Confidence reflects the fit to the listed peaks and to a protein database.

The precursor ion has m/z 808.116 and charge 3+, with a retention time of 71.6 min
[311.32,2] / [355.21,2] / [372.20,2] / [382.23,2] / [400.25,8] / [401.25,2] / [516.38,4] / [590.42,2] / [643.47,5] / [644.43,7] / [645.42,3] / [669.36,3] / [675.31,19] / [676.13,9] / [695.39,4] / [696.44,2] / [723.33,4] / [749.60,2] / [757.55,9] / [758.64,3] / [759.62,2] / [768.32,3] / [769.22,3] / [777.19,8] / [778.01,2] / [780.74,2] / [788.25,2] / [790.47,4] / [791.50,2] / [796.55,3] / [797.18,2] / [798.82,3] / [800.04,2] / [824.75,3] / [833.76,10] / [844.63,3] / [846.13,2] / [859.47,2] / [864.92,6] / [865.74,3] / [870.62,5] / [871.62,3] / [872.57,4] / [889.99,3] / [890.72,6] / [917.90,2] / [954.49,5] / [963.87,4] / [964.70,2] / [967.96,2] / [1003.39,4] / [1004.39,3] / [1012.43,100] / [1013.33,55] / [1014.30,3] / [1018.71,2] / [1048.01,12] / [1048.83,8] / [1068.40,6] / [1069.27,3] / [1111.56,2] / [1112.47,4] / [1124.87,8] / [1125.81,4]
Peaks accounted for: {"516.38": "y4", "644.43": "y5 +Q", "757.55": "y6 +I", "870.62": "y7 +L", "1012.43": "y18++", "675.31": "y18+++", "1048.01": "y19++ +A", "400.25": "b5", "695.39": "b8 +PPT", "777.19": "b16++", "833.76": "b17++ +L", "1124.87": "b22++", "382.23": "b5-H2O", "645.42": "y5 13C", "696.44": "b8 13C", "758.64": "y6 13C", "871.62": "y7 13C"}
Best match: AEGAAPPTPSKPLTSFLIQDILR (confidence 99%)
Elemental formula: C110H180N28O33
Matched intensity: 50%
Measured neutral mass: 2421.326 Da

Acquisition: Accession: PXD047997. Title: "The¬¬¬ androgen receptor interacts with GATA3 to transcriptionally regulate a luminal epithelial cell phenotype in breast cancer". This one is from Homo sapiens. Sample details: material: breast cancer cell line chromatin; extract: chromatin immunoprecipitation (RIME). Digestion of the proteins employed trypsin. Peptides were fragmented with CID and the spectra were recorded on LTQ Orbitrap Velos. Fragment tolerance: 0.5 m/z.